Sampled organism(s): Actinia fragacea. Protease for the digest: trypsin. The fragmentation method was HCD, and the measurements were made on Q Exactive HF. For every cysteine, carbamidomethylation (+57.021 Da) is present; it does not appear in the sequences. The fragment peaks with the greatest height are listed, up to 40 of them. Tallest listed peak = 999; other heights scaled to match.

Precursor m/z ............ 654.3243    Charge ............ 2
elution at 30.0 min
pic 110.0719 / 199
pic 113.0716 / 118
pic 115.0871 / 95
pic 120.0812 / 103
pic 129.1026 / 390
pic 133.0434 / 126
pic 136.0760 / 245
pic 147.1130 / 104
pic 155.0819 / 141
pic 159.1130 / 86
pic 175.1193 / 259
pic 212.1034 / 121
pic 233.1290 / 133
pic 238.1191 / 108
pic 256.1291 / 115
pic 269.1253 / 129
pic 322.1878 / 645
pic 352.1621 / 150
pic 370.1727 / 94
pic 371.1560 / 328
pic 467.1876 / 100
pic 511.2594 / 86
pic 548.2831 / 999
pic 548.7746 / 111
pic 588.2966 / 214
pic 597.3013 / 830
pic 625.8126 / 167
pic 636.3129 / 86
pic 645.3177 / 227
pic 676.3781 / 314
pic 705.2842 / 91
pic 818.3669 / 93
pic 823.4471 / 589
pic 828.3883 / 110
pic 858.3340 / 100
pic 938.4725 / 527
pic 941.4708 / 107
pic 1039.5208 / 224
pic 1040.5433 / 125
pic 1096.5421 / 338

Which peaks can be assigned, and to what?
imm(F): 120.08
int GP: 155.08
y1+: 175.12
b3+: 212.10
int PGT-H2O: 238.12
int PGT: 256.13
b4+: 269.13
y2+: 322.19
b5-H2O+: 352.16
b5+: 370.17
int PGTD: 371.16
b6-H2O+: 467.19
y8-H2O++: 511.26
y4+: 548.28
y9++: 548.77
y10-H2O++: 588.30
y10++: 597.30
y11++: 625.81
precursor-H2O++: 645.32
y5+: 676.38
y6+: 823.45
y7+: 938.47
y8+: 1039.52
y9+: 1096.54

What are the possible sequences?
GGPGTDFKPEFR
P(correct): 99%
Runners-up: none in contention

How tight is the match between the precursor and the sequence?
Calculated m/z: 654.3226; error: +2.6 ppm.

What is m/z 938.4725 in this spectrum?
Identity of m/z 938.4725: y7+ - the last 7 residues (DFKPEFR), charge 1+.

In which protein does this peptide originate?
40S ribosomal protein S10-like (LOC116306921, A0A6P8J0E9, Actinia tenebrosa), residues 137 to 148.